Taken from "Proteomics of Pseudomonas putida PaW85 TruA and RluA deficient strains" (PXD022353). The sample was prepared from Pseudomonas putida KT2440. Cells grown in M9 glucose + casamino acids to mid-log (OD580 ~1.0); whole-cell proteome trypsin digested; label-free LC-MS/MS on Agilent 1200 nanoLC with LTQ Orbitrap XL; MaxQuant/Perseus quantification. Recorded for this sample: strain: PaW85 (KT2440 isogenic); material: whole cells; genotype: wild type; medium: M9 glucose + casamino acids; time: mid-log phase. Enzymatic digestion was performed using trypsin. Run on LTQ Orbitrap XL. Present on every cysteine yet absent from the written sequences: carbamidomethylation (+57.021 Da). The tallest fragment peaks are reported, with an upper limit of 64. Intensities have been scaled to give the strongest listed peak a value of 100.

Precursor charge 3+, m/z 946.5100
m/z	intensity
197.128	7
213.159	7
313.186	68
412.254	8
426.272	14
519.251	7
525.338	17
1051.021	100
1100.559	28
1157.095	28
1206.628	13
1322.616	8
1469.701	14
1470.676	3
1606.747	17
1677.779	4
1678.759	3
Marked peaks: 519.25: y4, 1322.62: y11, 1469.70: y12 +F, 1606.75: y13 +H, 1677.78: y14 +A, 1051.02: y18²⁺, 1100.56: y19²⁺ +V, 1157.10: y20²⁺ +L, 1206.63: y21²⁺ +V, 313.19: b3 +IAQ, 426.27: b4 +L, 525.34: b5 +V, 197.13: internal-VP, 213.16: internal-LV, 412.25: internal-AQLV
Proposed peptides:
#1 IAQLVLVPVVQAHFEIVEAFDESQR: 90%
Chemical formula: C130H205N33O38
Precursor mass error: -1.5 ppm
Share of listed intensity explained: 98%
Cleavages seen: 10 of 24
Protein: Deoxyuridine 5'-triphosphate nucleotidohydrolase (dut, Q88C95)
Organism: Pseudomonas putida
Observed mass: 2836.508 Da